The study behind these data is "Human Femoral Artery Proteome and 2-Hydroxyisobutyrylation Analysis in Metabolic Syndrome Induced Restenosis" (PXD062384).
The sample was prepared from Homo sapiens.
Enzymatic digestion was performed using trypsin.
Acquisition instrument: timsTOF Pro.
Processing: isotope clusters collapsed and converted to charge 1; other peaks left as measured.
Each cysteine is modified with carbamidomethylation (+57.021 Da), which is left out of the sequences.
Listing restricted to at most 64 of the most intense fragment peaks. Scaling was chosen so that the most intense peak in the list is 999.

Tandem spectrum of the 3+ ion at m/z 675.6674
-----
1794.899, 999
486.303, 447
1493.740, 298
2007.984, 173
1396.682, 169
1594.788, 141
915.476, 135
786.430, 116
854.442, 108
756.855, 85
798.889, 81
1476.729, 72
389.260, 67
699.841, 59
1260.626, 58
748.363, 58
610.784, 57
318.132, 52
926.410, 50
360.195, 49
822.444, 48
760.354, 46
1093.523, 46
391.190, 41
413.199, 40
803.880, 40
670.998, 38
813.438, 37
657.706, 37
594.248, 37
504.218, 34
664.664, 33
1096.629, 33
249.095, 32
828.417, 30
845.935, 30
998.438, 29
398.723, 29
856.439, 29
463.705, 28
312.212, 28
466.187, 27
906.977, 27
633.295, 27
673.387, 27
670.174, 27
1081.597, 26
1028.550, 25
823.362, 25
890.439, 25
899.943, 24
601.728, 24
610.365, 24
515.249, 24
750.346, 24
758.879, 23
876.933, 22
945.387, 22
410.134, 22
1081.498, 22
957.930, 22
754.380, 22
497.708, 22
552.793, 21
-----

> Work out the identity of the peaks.
486.30: y4; 786.43: y6; 915.48: y7; 1028.55: y8; 1396.68: y11; 1493.74: y12; 1594.79: y13; 854.44: y14++; 1794.90: y15; 318.13: b3; 926.41: b8; 463.71: b8++; 1081.60: y9-H2O; 1476.73: y12-NH3; 845.94: y14-NH3++; 413.20: b4-H2O; 748.36: b7-H2O; 466.19: int. PHCA

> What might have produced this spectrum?
TESLTPHCALENWPLTR (confidence 99%)

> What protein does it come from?
Somatomedin-B and thrombospondin type-1 domain-containing protein (SBSPON, Q8IVN8), residues 174 to 190.